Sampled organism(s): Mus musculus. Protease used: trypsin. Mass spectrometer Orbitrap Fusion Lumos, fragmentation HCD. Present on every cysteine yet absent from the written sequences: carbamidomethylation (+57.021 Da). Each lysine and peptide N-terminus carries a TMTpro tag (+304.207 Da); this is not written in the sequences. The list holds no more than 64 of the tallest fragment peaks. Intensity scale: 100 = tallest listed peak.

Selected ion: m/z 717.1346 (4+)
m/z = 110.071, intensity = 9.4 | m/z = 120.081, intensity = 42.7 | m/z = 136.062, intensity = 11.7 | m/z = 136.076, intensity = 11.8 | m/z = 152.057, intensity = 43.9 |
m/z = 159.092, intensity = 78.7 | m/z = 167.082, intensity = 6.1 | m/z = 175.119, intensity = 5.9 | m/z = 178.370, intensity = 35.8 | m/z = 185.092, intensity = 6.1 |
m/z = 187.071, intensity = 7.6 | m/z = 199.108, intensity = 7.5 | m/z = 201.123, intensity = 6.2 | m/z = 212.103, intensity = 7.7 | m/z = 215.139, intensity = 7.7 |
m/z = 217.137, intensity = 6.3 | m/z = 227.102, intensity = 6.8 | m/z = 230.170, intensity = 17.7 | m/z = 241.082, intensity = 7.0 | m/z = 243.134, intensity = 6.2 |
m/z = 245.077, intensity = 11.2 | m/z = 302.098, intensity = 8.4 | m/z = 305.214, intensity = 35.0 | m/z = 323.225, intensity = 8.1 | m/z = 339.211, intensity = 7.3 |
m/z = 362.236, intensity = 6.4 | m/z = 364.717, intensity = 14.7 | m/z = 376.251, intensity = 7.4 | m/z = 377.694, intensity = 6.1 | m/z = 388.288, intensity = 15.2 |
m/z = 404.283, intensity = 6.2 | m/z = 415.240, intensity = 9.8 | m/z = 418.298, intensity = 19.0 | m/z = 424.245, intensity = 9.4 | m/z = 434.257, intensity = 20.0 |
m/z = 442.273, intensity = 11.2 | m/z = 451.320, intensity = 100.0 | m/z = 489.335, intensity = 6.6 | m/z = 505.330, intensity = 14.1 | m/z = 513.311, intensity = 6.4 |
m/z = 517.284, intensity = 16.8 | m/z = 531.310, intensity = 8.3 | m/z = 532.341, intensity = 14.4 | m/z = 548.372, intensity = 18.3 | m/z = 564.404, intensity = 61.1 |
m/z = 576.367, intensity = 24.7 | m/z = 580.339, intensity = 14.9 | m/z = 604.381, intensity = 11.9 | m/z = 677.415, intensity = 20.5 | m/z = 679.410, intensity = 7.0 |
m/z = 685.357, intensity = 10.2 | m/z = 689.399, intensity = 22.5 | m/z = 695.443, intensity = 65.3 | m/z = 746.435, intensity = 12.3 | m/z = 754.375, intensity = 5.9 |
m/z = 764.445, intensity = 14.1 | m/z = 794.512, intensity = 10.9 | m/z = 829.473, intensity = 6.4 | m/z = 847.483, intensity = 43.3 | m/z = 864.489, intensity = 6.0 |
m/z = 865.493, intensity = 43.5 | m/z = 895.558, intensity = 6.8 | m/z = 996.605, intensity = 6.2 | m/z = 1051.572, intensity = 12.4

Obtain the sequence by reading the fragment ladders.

At charge 4+, a precursor m/z of 717.1346 gives a neutral mass of 2864.509 Da.

y-ion ladder, read starting at the C-terminus, from H2O plus a proton (19.018):
y1 451.320: +432.302 = K(+304.21)
y2 564.404: +113.084 = L/I
y3 695.443: +131.039 = M
y4 794.512: +99.069 = V
y5 895.558: +101.046 = T
y6 996.605: +101.047 = T
From the final y ion to the full peptide (MH+): 1868.91 = a stretch that the mass alone does not identify

For the b series, read from the N-terminus and start from a proton (1.007):
b1 418.298: +417.291 = L/I with the terminal +304.21
b2 505.330: +87.032 = S
b3 576.367: +71.037 = A
b4 677.415: +101.048 = T
b5 764.445: +87.030 = S
b6 865.493: +101.048 = T
b7 1051.572: +186.079 = W

Across the two ladders, b 1051.572 to the complement of y 996.605: 818.35 = a stretch that the mass alone does not identify

That gives LSATSTW[818.35]TTVMLK; these steps do not settle the rest. Each L may be isoleucine.

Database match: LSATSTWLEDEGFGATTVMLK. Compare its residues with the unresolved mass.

- LEDEGFGA: calculated 818.345, observed 818.35
Peptide mass: 2864.513 Da (calculated).

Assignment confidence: very strong, 99%
Ion assignments:
120.081,F immonium
159.092,W immonium
187.071,int(EG)
201.123,int(TV)
215.139,int(LE-CO)
243.134,int(LE)
245.077,int(ED)
302.098,int(DEG)
305.214,tag ion
418.298,b1
451.320,y1
505.330,b2
548.372,a3
564.404,y2
576.367,b3
677.415,b4
695.443,y3
746.435,b5-H2O
764.445,b5
794.512,y4
847.483,b6-H2O
865.493,b6
895.558,y5
996.605,y6
1051.572,b7